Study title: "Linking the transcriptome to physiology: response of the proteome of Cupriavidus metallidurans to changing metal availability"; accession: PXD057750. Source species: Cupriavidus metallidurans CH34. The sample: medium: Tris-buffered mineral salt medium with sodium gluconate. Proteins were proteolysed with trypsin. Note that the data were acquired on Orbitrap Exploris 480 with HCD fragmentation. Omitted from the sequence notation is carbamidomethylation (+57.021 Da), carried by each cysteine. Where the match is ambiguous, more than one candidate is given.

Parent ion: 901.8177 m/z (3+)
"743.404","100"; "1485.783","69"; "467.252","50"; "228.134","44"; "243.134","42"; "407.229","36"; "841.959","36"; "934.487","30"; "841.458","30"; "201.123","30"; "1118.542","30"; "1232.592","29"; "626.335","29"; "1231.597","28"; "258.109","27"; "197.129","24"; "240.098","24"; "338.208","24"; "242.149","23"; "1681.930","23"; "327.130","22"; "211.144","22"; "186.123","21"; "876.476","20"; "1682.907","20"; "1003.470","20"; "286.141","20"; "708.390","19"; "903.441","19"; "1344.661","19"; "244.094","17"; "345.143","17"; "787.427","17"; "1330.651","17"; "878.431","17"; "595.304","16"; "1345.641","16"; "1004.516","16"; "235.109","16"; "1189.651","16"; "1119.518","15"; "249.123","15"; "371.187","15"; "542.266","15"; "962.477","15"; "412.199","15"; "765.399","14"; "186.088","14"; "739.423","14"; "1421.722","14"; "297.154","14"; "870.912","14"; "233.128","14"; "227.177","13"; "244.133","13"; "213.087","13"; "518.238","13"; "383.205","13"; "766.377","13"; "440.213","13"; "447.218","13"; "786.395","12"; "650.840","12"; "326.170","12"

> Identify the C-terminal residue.
R = arginine.

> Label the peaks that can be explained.
y5 (626.34); y6 +I (739.42); y7 +H (876.48); y10 +AIE (1189.65); y13 +PAQ (1485.78); y13++ (743.40); y15 +PV (1681.93); y15++ (841.46); y16++ +W (934.49); b3 +[-17.0265]-QLL (338.21); b4 +E (467.25); b5 +Q (595.30); b6 +I (708.39); b7 +G (765.40); y11-NH3++ (650.84); b9-H2O (1004.52); a2 (197.13); internal IGA (242.15); internal PAQ (297.15); internal WPV (383.21); internal GAWP (412.20); y15++ 13C (841.96)

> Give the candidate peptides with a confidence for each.
[-17.0265]-QLLEQIGAWPVPAQAIEHIHVSQR (confident)